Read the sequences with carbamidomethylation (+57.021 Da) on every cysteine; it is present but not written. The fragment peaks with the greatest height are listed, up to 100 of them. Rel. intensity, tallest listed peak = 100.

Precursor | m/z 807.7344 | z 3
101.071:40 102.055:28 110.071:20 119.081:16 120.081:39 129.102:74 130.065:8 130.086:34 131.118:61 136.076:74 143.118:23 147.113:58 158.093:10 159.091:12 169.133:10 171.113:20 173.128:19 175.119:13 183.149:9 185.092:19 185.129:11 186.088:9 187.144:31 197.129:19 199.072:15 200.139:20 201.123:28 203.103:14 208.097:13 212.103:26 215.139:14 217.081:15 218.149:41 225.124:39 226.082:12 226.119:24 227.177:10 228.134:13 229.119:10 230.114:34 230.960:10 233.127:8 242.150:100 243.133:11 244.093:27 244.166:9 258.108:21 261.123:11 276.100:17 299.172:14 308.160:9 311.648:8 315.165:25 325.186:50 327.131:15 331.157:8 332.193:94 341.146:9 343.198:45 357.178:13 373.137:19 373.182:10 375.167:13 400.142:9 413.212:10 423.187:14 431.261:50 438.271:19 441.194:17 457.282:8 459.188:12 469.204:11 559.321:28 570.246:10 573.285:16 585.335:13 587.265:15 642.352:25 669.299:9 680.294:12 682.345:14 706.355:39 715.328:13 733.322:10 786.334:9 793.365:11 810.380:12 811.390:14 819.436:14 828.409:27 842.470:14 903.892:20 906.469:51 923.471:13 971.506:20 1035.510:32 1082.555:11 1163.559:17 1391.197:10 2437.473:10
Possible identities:
  IQTIENELDTTQESLM[+15.9949]QVNAK (99%)
PTMs: oxidation on M16; Molecular formula: C100H169N27O40S; Theoretical neutral mass: 2420.1741 Da; Precursor error: +3.0 ppm; Share of listed intensity explained: 51%; Backbone bonds with an ion: 13 of 20; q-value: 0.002; Precursor neutral mass: 2420.181 Da; Order not shown by the fragments: I1-Q2, I4-E7, L8-T11
Peak labels: 101.07 [Imm-Q]; 102.06 [Imm-E]; 129.10 [y1-18]; 130.09 [y1-17]; 147.11 [y1]; 200.14 [y2-18]; 201.12 [y2-17]; 218.15 [y2]; 225.12 [b2-17]; 242.15 [b2]; 315.17 [y3-17]; 325.19 [b3-18]; 332.19 [y3]; 343.20 [b3]; 357.18 [int(IEN)]; 373.14 [int(ENE)]; 375.17 [int(M[+15.9949]QV)]; 413.21 [int(QVNA)]; 431.26 [y4]; 438.27 [b4-18]; 559.32 [y5]; 573.29 [y10-18^2+]; 642.35 [y6-64]; 682.35 [b6-17]; 706.36 [y6]; 811.39 [b7-17]; 819.44 [y7]; 828.41 [b7]; 842.47 [y8-64]; 906.47 [y8]; 923.47 [b8-18]; 1035.51 [y9]; 1163.56 [y10]

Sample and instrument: Digest: trypsin. The spectra come from Q Exactive Plus, and fragmentation was by HCD.